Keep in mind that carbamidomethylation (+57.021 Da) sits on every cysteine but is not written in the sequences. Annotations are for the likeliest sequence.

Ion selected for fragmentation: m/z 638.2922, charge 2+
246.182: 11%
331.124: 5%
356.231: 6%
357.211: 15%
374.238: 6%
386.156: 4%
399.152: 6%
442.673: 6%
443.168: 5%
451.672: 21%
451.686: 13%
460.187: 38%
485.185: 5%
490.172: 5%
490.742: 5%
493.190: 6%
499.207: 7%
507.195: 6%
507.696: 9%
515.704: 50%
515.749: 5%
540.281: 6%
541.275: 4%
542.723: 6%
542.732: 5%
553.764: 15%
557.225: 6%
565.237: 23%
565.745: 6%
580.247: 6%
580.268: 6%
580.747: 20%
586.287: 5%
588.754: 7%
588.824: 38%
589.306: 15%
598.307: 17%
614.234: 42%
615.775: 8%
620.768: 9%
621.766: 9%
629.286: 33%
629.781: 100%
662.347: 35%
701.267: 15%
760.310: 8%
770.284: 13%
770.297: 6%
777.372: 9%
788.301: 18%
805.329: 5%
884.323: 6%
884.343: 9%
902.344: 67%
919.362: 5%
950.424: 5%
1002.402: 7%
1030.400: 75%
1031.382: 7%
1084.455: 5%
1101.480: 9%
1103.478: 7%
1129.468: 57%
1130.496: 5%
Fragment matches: 629.781 -> parent-NH3^2, 1030.400 -> b8, 902.344 -> b7, 1129.468 -> b9, 515.704 -> b8^2, 614.234 -> b4, 662.347 -> y6, 629.286 -> parent-H2O^2, 565.237 -> b9^2, 451.672 -> b7^2, 788.301 -> b6, 357.211 -> y3-NH3, 589.306 -> parent-H3PO4^2, 701.267 -> b5, 770.284 -> b6-H2O, 246.182 -> y2, 777.372 -> y7, 1101.480 -> a9, 588.754 -> y9^2, 499.207 -> b3, 1002.402 -> y8-H2O, 507.195 -> b8-NH3^2, 356.231 -> y3-H2O, 884.323 -> b7-H2O, 442.673 -> b7-H2O^2, 580.247 -> y9-NH3^2, 374.238 -> y3
Peptide: VRY[Phospho]DSSNQVK
Estimated confidence: 0.99
Also possible: none in contention
Mass error: +3.3 ppm
Matched intensity: 67%
Cleavages seen: 8 of 9
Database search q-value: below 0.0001
Protein: Methyl-CpG-binding domain protein 3 (MBD3, O95983)
Residues: 81-90
Precursor neutral mass: 1274.570 Da
Residues the ladder does not order: R2-Y3

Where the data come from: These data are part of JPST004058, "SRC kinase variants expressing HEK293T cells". The sample was taken from Homo sapiens. Experimental condition: strain: HEK293T; material: cell lysate; extract: TiO2 phosphopeptide enrichment. Enzyme used for proteolysis: trypsin.